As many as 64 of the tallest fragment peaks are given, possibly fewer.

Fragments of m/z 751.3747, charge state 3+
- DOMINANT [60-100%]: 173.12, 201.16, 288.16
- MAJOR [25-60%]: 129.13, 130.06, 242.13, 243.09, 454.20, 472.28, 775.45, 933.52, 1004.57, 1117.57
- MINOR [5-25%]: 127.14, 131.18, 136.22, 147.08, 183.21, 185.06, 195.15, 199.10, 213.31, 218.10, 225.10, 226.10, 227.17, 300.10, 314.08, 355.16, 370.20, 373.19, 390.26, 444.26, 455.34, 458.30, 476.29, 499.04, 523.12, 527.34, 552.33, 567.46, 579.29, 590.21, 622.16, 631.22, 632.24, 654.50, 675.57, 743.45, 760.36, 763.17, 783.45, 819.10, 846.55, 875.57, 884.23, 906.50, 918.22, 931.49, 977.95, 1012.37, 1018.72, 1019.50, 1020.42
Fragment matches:
m/z 147.08: y1
m/z 218.10: y2
m/z 390.26: y4
m/z 523.12: y14 3+
m/z 884.23: y16 2+
m/z 201.16: b2
m/z 300.10: b3
m/z 129.13: y1-H2O
m/z 130.06: y1-NH3
m/z 373.19: y4-NH3
m/z 444.26: y5-NH3
m/z 173.12: a2
Proposed peptide: TVVWSLVGDRPEHEWAGDAK
Probability: 90%
Chemical formula: C101H150N28O31
Calculated monoisotopic mass: 2251.1022 Da
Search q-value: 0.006
Stretches of unproven order: T1-V2, S5-L6, V7-A16, G17-D18

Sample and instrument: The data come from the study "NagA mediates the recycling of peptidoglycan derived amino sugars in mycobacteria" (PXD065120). The analysed material came from Mycolicibacterium smegmatis. Conditions of this sample: material: whole cells; medium: Middlebrook 7H9; time: mid-exponential phase (OD600 0.8); genotype: nagA deletion mutant. Enzymatic digestion was performed using trypsin. Instrument | Orbitrap Fusion. The fragment scans are low resolution (about ±0.5 m/z).